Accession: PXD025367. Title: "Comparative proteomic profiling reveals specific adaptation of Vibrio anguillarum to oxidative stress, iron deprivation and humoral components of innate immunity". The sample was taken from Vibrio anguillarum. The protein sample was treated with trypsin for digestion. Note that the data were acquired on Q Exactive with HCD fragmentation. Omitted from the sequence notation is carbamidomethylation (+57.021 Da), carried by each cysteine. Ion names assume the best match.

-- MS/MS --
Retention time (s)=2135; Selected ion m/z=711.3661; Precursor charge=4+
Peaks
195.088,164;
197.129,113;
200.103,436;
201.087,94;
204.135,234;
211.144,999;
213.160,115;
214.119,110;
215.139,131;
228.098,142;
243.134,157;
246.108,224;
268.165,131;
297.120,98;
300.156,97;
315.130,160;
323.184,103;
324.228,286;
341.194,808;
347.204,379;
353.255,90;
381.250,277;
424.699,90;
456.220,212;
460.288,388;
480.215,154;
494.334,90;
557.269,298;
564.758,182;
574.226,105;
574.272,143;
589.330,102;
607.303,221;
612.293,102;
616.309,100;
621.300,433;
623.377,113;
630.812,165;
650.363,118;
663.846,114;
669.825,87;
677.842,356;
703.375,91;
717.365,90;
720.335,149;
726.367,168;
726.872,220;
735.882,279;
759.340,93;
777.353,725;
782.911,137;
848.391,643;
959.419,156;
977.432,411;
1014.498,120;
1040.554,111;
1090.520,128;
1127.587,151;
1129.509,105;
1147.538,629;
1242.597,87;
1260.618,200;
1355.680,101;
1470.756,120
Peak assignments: int HG = 195.088, int EA = 201.087, y2 = 204.135, int LP = 211.144, int LE-CO = 215.139, b3-H2O = 228.098, int LE = 243.134, b3 = 246.108, int GLE = 300.156, b4-H2O = 315.130, y3-H2O = 323.184, int ILP = 324.228, y3 = 341.194, int GILP = 381.250, y8++ = 424.699, y4 = 456.220, y9-H2O++ = 480.215, int PLIGL = 494.334, y5 = 557.269, b12-H2O++ = 564.758, y11++ = 574.272, b13-H2O++ = 621.300, int PLIGLE = 623.377, y12++ = 630.812, b14-H2O++ = 677.842, y6 = 720.335, b15-H2O++ = 726.367, b15-H2O++ iso1 = 726.872, y14++ = 735.882, y7-H2O = 759.340, y7 = 777.353, b16-H2O++ = 782.911, y8 = 848.391, y9-H2O = 959.419, y9 = 977.432, y10 = 1090.520, y11 = 1147.538, y12 = 1260.618, y14 = 1470.756
Proposed peptide: SGTSYNIHAGTGILPLIGLEAGYTDHGK, good, 90%
Chemical formula: C126H196N34O41; Calculated monoisotopic mass: 2841.4297 Da; Precursor mass error: +2.0 ppm; Bond coverage: 13 of 27; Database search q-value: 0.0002; Residues whose order the peaks leave open: S1-T3, S4-L14, P15-L16, G27-K28